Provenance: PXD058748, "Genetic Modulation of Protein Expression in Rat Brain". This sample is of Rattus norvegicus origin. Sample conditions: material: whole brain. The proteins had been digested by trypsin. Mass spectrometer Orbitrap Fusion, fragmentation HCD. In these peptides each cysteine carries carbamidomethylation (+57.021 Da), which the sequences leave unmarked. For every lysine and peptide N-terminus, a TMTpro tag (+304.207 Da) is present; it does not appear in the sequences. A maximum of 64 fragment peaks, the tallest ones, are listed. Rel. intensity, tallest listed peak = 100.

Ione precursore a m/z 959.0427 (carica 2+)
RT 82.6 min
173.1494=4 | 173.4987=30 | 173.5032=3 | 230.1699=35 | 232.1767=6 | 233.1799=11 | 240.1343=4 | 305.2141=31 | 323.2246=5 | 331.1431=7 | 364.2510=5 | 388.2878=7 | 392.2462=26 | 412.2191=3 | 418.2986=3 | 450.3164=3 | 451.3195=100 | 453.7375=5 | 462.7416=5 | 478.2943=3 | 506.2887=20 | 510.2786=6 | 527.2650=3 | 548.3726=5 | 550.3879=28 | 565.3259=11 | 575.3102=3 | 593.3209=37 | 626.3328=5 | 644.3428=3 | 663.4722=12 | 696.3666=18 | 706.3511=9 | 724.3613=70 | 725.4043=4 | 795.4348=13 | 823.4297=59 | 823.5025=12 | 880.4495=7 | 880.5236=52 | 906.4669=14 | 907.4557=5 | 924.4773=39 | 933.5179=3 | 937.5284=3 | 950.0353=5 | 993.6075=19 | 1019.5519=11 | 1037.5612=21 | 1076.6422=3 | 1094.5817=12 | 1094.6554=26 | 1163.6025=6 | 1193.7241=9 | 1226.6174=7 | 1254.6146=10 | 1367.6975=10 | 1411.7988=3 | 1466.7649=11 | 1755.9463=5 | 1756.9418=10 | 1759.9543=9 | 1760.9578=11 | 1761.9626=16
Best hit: SNSMVTLGCLVK
How sure: near certain
Modified residues: only the fixed ones | Chemical formula: C70[13C]14H147N17[15N]4O24S2 | Theoretical neutral mass: 1916.0720 Da | Precursor error: -0.6 ppm | Explained intensity: 77% | Bond coverage: 11 of 11 | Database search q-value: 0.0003 | Neutral mass: 1916.071 Da
Explained peaks: 451.3195 [y(1) +K]; 550.3879 [y(2) +V]; 663.4722 [y(3) +L]; 823.5025 [y(4) +C]; 880.5236 [y(5) +G]; 993.6075 [y(6) +L]; 1094.6554 [y(7) +T]; 1193.7241 [y(8) +V]; 1411.7988 [y(10) +SM]; 392.2462 [b(1) +S]; 506.2887 [b(2) +N]; 593.3209 [b(3) +S]; 724.3613 [b(4) +M]; 823.4297 [b(5) +V]; 924.4773 [b(6) +T]; 1037.5612 [b(7) +L]; 1094.5817 [b(8) +G]; 1254.6146 [b(9) +C]; 1367.6975 [b(10) +L]; 1466.7649 [b(11) +V]; 1076.6422 [y(7)-H2O]; 575.3102 [b(3)-H2O]; 706.3511 [b(4)-H2O]; 906.4669 [b(6)-H2O]; 907.4557 [b(6)-NH3]; 1019.5519 [b(7)-H2O]; 364.2510 [a(1)]; 478.2943 [a(2)]; 565.3259 [a(3)]; 696.3666 [a(4)]; 795.4348 [a(5)]; 1226.6174 [a(9)]; 950.0353 [precursor-H2O++]; 331.1431 [LGC internal]; 305.2141 [intact tag]